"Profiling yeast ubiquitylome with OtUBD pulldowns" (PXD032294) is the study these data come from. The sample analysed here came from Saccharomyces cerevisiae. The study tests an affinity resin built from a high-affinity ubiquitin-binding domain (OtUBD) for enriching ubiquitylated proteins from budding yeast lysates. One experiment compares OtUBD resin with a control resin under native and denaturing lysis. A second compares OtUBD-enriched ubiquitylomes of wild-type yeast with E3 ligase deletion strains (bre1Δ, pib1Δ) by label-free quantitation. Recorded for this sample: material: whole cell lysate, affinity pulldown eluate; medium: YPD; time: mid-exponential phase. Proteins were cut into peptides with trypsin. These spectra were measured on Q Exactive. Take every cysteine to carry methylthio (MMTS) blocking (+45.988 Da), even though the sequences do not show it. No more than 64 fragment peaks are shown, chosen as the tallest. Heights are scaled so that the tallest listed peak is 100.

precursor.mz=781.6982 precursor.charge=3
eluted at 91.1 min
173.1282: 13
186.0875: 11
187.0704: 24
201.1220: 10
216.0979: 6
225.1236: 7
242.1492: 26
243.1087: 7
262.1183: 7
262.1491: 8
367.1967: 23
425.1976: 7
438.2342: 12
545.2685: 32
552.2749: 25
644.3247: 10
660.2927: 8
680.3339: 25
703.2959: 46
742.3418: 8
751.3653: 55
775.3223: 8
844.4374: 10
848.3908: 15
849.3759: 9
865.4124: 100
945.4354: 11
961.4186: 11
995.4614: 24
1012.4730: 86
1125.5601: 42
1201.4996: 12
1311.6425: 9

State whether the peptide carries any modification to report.
Nope.

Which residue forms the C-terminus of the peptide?
Lysine, symbol K.

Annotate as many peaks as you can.
367.1967 y(3) +GYK, 438.2342 y(4) +A, 552.2749 y(5) +N, 680.3339 y(6) +Q, 751.3653 y(7) +A, 865.4124 y(8) +N, 1012.4730 y(9) +F, 1125.5601 y(10) +L, 242.1492 b(2) +LQ, 961.4186 b(9), 848.3908 y(8)-NH3, 995.4614 y(9)-NH3, 225.1236 b(2)-NH3, 1201.4996 b(12)-NH3, 186.0875 internal NA, 187.0704 internal DA, 216.0979 internal NT, 243.1087 internal QN, 262.1183 internal FN

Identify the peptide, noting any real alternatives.
LQNTSNSTDAGELFNAQNAGYK
Est. probability: 0.99

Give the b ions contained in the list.
b2 and b9.

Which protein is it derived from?
Ribose-phosphate pyrophosphokinase 5 (PRS5, Q12265), residues 195 to 216.

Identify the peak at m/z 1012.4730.
The ion at m/z 1012.4730 is y(9), corresponding to the last 9 residues (FNAQNAGYK), charge 1+.